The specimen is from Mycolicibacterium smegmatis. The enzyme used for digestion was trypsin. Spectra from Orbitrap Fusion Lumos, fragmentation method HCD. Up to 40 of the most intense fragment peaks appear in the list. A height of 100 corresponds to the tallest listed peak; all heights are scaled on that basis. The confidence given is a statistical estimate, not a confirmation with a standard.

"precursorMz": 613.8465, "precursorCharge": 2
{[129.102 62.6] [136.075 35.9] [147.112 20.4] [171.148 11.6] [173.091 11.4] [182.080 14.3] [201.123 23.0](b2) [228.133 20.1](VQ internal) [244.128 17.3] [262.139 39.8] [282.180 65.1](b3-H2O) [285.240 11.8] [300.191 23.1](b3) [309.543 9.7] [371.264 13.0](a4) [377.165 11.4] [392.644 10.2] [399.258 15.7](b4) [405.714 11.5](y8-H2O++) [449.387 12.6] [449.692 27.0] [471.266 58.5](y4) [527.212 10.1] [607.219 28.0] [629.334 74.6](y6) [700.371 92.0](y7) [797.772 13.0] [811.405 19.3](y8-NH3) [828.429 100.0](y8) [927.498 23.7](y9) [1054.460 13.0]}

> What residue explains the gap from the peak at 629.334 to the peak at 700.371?
Spacing 71.037 -> alanine (A), residue mass 71.037.

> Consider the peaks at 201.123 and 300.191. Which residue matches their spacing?
Delta = 99.068; match: valine (V) (residue mass 99.068).

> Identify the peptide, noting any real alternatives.
  LSVVQAGTPAQR - 99%